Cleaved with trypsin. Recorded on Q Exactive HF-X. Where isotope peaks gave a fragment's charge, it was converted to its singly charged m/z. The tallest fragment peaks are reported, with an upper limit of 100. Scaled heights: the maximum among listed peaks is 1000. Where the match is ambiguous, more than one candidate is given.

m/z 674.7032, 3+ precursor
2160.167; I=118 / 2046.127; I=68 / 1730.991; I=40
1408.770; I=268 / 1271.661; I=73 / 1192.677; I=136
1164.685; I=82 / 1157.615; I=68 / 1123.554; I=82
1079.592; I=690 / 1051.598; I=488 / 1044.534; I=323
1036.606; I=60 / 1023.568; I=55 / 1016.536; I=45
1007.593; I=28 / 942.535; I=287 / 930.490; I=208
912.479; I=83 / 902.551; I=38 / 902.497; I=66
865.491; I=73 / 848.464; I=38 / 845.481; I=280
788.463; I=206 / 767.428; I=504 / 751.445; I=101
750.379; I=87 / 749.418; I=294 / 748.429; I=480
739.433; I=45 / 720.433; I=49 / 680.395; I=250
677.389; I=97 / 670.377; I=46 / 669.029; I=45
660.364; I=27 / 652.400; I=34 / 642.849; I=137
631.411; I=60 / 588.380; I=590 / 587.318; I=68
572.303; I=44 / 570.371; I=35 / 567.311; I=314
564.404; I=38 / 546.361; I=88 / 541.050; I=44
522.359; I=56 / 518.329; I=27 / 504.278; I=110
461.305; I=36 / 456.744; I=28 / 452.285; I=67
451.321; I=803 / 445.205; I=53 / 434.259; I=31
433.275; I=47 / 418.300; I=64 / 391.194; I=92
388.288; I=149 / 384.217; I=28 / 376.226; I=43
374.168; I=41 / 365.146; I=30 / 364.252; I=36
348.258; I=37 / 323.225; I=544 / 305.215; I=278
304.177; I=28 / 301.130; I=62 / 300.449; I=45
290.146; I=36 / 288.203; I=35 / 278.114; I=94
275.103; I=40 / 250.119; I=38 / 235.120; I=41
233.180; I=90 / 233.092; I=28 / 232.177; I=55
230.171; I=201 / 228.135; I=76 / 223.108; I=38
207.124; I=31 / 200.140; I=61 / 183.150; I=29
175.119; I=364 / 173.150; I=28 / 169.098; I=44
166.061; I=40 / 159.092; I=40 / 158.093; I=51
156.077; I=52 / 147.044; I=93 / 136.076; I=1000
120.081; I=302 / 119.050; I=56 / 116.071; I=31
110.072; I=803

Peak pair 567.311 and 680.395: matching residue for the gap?
A gap of 113.084 fits leucine or isoleucine (L/I), residue mass 113.084.

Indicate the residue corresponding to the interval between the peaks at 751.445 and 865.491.
The gap comes to 114.046. The residue that fits is asparagine (N), residue mass 114.043.

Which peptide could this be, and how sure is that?
(+304.21)-FDLSYNLNYHK(+304.21)
Estimated probability: 0.99

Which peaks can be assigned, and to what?
451.321 → y1
588.380 → y2
751.445 → y3
376.226 → y3 2+
865.491 → y4
452.285 → b1
567.311 → b2
680.395 → b3
767.428 → b4
930.490 → b5
1044.534 → b6
1157.615 → b7
1271.661 → b8
570.371 → y2-H2O
848.464 → y4-NH3
749.418 → b4-H2O
912.479 → b5-H2O
652.400 → a3
739.433 → a4
902.497 → a5
1016.536 → a6
669.029 → precursor-NH3 3+
200.140 → internal NL-CO
228.135 → internal NL
250.119 → internal YN-CO
278.114 → internal YN
301.130 → internal YH
365.146 → internal SYN
110.072 → Imm-H
120.081 → Imm-F
136.076 → Imm-Y
305.215 → tag ion